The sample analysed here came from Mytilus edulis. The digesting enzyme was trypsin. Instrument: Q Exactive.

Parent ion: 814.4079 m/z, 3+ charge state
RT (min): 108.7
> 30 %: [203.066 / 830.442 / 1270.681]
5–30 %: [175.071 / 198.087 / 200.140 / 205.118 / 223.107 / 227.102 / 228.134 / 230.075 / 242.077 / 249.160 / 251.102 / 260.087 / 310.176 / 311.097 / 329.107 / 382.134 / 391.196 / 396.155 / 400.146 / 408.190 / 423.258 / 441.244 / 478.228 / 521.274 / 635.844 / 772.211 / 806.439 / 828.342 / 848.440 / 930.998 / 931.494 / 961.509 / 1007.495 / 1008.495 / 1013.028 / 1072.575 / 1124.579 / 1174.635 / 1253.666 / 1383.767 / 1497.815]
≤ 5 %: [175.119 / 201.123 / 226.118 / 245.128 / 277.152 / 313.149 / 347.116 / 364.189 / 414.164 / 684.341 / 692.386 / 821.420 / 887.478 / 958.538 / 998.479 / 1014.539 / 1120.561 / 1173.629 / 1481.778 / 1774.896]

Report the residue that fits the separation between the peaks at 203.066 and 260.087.
A residue mass of 57.021, that of glycine (G), matches the observed gap of 57.021.

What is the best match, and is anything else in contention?
SDGSAYSYINLPTNKPFYLYK
Est. probability: 0.99

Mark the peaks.
y10: 1270.681
y6: 830.442
b2: 203.066
y12: 1497.815
int YS: 251.102
b3: 260.087
y2: 310.176
int IN: 228.134
a2: 175.071
b4-H2O: 329.107
y10(2+): 635.844
y11: 1383.767
int YS-CO: 223.107
int YIN: 391.196
b3-H2O: 242.077
int PTNK: 441.244
int YSY-H2O: 396.155
int PFY: 408.190
y3: 423.258
int YI-CO: 249.160
b5-H2O: 400.146
int PFYL: 521.274
int SYIN: 478.228
y15(2+) M+1: 931.494
y10-NH3: 1253.666
y8: 1072.575
y15(2+): 930.998
y9 M+1: 1174.635
int IN-CO: 200.140
int SYI: 364.189
int YSY: 414.164
y11(2+): 692.386
y14(2+): 887.478
int PF: 245.128
int PTN: 313.149
y9: 1173.629
int YI: 277.152
y7: 958.538
int PFYLY: 684.341
b4: 347.116

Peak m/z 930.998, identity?
The identity of the m/z 930.998 peak is y15(2+): the last 15 residues (SYINLPTNKPFYLYK), charge 2+.

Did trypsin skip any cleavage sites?
Missed sites: 0.

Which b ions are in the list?
b2, b3 and b4.